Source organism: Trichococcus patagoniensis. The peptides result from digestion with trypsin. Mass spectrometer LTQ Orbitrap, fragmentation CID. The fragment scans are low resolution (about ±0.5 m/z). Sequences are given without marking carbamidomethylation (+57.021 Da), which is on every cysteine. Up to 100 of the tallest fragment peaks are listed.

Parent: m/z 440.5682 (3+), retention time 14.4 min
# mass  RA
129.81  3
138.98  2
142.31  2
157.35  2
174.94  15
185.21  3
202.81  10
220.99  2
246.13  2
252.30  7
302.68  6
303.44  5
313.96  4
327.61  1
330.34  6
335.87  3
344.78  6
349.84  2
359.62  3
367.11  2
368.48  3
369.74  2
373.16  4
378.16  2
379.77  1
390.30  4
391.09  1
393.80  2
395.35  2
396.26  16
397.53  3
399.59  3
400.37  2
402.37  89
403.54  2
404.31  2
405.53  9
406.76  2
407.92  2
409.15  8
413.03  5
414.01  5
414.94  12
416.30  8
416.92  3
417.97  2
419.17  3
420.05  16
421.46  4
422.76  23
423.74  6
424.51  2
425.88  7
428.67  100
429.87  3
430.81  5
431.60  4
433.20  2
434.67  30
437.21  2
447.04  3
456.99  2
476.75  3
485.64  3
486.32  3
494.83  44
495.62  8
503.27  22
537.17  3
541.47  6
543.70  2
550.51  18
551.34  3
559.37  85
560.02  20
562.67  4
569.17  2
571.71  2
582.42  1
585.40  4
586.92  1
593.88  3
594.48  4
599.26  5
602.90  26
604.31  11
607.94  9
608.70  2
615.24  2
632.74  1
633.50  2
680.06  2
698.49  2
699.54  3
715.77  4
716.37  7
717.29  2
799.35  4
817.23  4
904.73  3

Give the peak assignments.
416.30 → y(3)+
503.27 → y(4)+
604.31 → y(5)+
494.83 → y(8)++
559.37 → y(9)++
602.90 → y(10)++
402.37 → y(10)+++
202.81 → b(2)+
447.04 → b(4)+
716.37 → b(6)+
817.23 → b(7)+
409.15 → b(7)++
550.51 → y(9)-H2O++
174.94 → y(1)+ or a(2)+
434.67 → prec-H2O+++

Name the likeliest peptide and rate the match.
1) DSEDRLTSIKR (prob. 0.99)

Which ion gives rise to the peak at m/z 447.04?
The peak at m/z 447.04 is b(4)+: the first 4 residues (DSED), charge 1+.

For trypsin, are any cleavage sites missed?
The peptide has 2, after R5 and K10.